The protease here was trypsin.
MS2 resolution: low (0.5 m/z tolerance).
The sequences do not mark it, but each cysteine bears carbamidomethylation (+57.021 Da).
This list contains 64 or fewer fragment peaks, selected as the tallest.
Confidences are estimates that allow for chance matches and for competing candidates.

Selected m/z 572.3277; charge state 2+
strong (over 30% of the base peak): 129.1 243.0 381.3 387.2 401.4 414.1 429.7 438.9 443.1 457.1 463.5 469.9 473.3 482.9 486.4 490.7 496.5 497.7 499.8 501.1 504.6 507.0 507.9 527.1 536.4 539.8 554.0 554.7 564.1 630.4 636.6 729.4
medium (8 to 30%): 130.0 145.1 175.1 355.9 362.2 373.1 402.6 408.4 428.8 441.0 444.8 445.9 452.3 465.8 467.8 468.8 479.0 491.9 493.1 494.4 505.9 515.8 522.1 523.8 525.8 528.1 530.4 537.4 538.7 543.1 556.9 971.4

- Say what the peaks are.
  y1-H2O+ at 129.1, a2+ at 145.1, y3+ at 373.1, y8++ at 486.4, y9++ at 522.1, y5+ at 630.4, y6+ at 729.4, y8+ at 971.4

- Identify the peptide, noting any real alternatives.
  {"TANKVTRPEK": "99%"}